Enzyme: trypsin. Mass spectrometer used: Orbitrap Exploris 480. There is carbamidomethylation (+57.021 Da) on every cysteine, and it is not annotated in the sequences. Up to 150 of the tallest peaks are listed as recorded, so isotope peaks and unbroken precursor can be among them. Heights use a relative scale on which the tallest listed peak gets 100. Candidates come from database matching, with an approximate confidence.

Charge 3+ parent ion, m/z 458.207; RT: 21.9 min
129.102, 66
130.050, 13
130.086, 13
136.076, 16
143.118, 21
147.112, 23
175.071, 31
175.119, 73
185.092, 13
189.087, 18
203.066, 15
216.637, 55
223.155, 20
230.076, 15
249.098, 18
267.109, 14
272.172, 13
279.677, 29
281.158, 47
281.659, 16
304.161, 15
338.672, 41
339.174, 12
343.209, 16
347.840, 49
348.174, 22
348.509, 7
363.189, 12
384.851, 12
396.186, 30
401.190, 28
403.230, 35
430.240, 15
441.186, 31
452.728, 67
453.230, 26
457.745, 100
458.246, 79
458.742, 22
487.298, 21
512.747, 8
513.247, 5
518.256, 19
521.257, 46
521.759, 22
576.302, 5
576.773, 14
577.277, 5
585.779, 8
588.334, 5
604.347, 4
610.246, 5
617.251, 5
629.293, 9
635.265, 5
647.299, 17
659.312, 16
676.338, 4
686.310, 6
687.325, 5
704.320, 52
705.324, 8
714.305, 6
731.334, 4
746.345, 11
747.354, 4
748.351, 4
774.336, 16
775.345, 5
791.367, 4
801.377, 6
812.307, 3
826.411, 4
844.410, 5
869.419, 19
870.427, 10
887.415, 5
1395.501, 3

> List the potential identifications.
DSEHIDDETRR
Probability: 99%

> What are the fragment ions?
* 175.071 = a2
* 175.119 = y1
* 203.066 = b2
* 216.637 = y3 2+
* 249.098 = internal EH-H2O
* 267.109 = internal EH
* 281.158 = y4 2+
* 281.659 = y4 2+ iso1
* 338.672 = y5 2+
* 339.174 = y5 2+ iso1
* 347.840 = y8 3+
* 348.174 = y8 3+ iso1
* 348.509 = y8 3+ iso2
* 396.186 = y6 2+
* 452.728 = y7 2+
* 453.230 = y7 2+ iso1
* 512.747 = y8-NH3 2+
* 513.247 = y8-NH3 2+ iso1
* 521.257 = y8 2+
* 521.759 = y8 2+ iso1
* 576.773 = y9-H2O 2+
* 577.277 = y9-H2O 2+ iso1
* 585.779 = y9 2+
* 629.293 = y10 2+
* 659.312 = y5-NH3
* 676.338 = y5
* 774.336 = y6-NH3
* 775.345 = y6-NH3 iso1
* 791.367 = y6
* 812.307 = b7
* 887.415 = y7-NH3